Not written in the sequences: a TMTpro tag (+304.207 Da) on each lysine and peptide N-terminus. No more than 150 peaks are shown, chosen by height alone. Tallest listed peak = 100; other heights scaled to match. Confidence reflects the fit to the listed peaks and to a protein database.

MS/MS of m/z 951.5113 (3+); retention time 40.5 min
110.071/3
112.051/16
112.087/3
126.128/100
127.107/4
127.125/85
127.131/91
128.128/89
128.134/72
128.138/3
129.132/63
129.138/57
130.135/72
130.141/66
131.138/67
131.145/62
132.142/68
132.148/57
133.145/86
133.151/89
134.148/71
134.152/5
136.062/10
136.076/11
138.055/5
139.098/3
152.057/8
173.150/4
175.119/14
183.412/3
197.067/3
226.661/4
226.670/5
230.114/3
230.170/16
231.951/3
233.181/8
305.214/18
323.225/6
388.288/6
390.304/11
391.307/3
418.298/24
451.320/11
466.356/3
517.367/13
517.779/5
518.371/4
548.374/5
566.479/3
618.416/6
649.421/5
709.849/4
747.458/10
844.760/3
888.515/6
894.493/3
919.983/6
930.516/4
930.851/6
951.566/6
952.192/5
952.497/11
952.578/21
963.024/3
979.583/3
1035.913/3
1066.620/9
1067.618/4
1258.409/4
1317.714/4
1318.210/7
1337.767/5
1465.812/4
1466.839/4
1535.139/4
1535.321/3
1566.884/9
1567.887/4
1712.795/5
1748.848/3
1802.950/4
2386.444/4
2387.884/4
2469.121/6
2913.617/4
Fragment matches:
  112.087 imm R-NH3
  126.128 tag reporter
  127.125 tag reporter
  127.131 tag reporter
  128.128 tag reporter
  128.134 tag reporter
  128.138 tag reporter
  129.132 tag reporter
  129.138 tag reporter
  130.135 tag reporter
  130.141 tag reporter
  131.138 tag reporter
  131.145 tag reporter
  132.142 tag reporter
  132.148 tag reporter
  133.145 tag reporter
  133.151 tag reporter
  134.148 tag reporter
  134.152 tag reporter
  136.076 imm Y
  305.214 cleaved tag
  390.304 a1
  391.307 a1 13C
  418.298 b1
  451.320 y1
  517.367 b2
  518.371 b2 13C
  618.416 b3
  649.421 y3
  747.458 b4
  894.493 b5
  979.583 y6
  1066.620 y7
  1067.618 y7 13C
  1337.767 y10
  1566.884 y12
  1567.887 y12 13C
Possible identities:
1. LVTEM(ox)GTYATQSALSSSRPTK 0.98
Formula: C110[13C]14H208N28[15N]4O41S | Share of listed intensity explained: 83% | Protein match: Coatomer subunit beta (COPB1, P53618) | Location: 514-534 | Order not shown by the fragments: G6-A9, T10-Q11, S12-L14, S16-R18, P19-T20

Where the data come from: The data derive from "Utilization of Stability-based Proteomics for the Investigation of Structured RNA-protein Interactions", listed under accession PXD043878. Sample: Homo sapiens. Sample conditions: strain: LNCaP; material: nuclear lysate. The digest was prepared with trypsin. The fragmentation method was HCD, and the measurements were made on Orbitrap Exploris 480.